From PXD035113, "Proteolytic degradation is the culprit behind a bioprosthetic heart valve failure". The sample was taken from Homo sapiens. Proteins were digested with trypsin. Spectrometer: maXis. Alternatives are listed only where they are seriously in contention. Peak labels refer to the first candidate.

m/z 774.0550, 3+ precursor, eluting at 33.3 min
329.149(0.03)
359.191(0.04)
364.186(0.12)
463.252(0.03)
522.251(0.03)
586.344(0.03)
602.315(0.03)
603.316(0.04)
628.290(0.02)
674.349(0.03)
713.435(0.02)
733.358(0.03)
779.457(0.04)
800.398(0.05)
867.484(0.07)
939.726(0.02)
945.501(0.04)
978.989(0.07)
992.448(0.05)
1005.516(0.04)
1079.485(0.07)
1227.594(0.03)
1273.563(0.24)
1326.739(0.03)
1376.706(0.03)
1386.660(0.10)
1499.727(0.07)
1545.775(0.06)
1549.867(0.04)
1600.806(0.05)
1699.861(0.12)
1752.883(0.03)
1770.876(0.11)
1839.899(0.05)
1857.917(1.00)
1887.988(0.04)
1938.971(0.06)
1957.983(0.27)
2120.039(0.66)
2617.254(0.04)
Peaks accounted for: 602.32 (y5) | 733.36 (y6 +M) | 992.45 (y9 +GSD) | 1079.49 (y10 +S) | 1273.56 (y11 +H(cam)) | 1386.66 (y12 +L) | 1499.73 (y13 +I) | 1699.86 (y15 +TV) | 1770.88 (y16 +A) | 1857.92 (y17 +S) | 978.99 (y18++ +V) | 2120.04 (y19 +Y) | 364.19 (b3 +SLY) | 463.25 (b4 +V) | 628.29 (y11-H2O++) | 1752.88 (y16-H2O) | 1839.90 (y17-H2O) | 1938.97 (y18-H2O) | 603.32 (b6-H2O) | 359.19 (internal VSAT)
Hits:
* SLYVSATVILH(cam)SGSDMVQAER, 90%
Molecular formula: C99H162N28O34S | Theoretical neutral mass: 2319.1529 Da | Error: -4.2 ppm | Explained intensity: 75% | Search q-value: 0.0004 | Observed mass: 2319.143 Da